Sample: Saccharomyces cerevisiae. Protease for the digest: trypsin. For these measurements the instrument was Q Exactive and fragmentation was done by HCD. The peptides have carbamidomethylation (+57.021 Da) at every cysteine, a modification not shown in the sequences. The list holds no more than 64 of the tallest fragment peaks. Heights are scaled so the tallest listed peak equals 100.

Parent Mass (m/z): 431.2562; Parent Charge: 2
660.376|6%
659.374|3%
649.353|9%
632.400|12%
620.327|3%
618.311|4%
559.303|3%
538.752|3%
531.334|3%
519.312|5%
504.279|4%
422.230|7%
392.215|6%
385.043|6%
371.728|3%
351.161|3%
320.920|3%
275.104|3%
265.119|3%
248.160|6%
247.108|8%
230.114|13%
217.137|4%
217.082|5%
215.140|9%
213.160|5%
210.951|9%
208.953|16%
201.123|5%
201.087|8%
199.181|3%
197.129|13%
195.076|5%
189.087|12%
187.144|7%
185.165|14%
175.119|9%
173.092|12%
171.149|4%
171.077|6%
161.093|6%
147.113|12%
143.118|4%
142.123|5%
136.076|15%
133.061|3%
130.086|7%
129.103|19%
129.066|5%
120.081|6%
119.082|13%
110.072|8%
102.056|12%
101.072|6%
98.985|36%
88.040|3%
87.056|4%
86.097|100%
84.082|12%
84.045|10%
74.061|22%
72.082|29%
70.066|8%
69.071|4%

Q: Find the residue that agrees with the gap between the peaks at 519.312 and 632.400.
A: The residue matching the gap of 113.088 is leucine or isoleucine (L/I), residue mass 113.084.

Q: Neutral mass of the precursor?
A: A neutral mass of 860.498 Da follows from (m/z − 1.00728) × 2.

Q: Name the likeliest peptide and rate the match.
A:
  TQLSAITK - 0.95

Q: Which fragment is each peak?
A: 74.061: a1, 84.045: imm(Q-NH3), 84.082: imm(K-NH3), 86.097: imm(L/I), 101.072: imm(Q), 129.103: y1-H2O, 130.086: y1-NH3, 147.113: y1, 230.114: b2, 248.160: y2, 371.728: y7-H2O^2, 519.312: y5, 632.400: y6

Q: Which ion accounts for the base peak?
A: Ion: imm(L/I). m/z: 86.097. Corresponds to the immonium ion of leucine or isoleucine.

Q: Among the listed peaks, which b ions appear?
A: b2.

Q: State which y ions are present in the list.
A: y1, y2, y5 and y6.

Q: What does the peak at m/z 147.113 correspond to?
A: The signal at m/z 147.113 is annotated y1: the last residue (K), charge 1+.